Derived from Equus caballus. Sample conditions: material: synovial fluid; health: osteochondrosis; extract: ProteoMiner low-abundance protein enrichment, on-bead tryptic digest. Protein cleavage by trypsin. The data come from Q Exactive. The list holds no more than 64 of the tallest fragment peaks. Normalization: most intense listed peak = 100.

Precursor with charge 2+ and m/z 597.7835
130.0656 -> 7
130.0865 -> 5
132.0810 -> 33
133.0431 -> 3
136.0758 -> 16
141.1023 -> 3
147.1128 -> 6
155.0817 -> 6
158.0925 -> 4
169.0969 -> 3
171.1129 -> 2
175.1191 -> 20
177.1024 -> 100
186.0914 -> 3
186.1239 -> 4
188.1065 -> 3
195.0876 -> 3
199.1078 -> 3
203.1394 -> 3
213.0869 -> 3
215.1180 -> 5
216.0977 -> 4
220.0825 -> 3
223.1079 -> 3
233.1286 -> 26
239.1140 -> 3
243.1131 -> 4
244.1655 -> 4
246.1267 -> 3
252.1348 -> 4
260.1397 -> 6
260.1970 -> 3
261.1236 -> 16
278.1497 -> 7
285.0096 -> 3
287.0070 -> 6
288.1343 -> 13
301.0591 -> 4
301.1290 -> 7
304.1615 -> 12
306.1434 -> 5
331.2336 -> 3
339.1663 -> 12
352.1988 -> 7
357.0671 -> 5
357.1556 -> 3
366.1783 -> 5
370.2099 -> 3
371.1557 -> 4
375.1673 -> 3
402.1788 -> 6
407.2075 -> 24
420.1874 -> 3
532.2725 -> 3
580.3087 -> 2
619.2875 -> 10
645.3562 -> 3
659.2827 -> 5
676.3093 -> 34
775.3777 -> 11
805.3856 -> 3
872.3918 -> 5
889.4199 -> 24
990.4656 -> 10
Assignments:
* 175.1191 = y1 +R
* 407.2075 = y3 +TM
* 619.2875 = y5 +PD
* 676.3093 = y6 +G
* 775.3777 = y7 +V
* 990.4656 = y9 +TN
* 306.1434 = b2 +[Carbamidomethyl]-FT
* 420.1874 = b3 +N
* 158.0925 = y1-NH3
* 659.2827 = y6-NH3
* 288.1343 = b2-H2O
* 402.1788 = b3-H2O
* 177.1024 = a1
* 278.1497 = a2
* 155.0817 = internal GP
* 213.0869 = internal PD
* 216.0977 = internal TN
* 371.1557 = internal GPDT
Best hit: [Carbamidomethyl]-FTNVGPDTMR (fairly confident)
Modifications: carbamidomethylation on the N-terminus | Precursor error: +2.1 ppm | Share of listed intensity explained: 48% | Bonds covered: 7 of 9 | Protein: Fibronectin (FN1, Q28377) | Protein's organism: Equus caballus | Order not shown by the fragments: P6-D7, T8-M9